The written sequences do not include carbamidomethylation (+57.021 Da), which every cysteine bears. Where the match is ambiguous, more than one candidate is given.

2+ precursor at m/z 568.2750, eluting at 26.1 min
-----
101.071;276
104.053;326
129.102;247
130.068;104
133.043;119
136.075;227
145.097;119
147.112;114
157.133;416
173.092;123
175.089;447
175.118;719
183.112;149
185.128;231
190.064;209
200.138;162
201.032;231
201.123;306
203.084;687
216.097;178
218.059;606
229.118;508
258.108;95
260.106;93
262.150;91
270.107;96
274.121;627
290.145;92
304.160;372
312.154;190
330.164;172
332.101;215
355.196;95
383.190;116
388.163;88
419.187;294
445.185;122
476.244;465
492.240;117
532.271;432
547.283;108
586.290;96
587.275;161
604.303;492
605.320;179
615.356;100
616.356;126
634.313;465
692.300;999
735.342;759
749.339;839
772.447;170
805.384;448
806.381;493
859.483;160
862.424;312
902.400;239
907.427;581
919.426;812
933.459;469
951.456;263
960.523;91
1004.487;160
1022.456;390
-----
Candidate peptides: {"MAAIDSSGVER": "99%"}
PTMs: none
Molecular formula: C45H78N14O18S
Calculated mass: 1134.5339 Da
Precursor mass error: +1.3 ppm
Bonds covered: 7 of 10
From protein: Proteasome subunit beta (LOC116299225, A0A6P8I584)
Observed mass: 1134.535 Da
Explained peaks:
175.12  y1
304.16  y2
547.28  y5
634.31  y6
749.34  y7
862.42  y8
933.46  y9
203.08  b2
274.12  b3
175.09  a2
104.05  M immonium
Probable second peptide in the scan: GCNLCIDRE (2+), giving b2 218.06, b3 332.10, y3 419.19, b4 445.19, y4 532.27, y5 692.30, y6 805.38, y7 919.43

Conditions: The analysed material came from Actinia fragacea. Experimental condition: material: nematocysts; extract: SDT buffer protein extract, trypsin digest. The enzyme used for digestion was trypsin. Mass spectrometer: Q Exactive HF.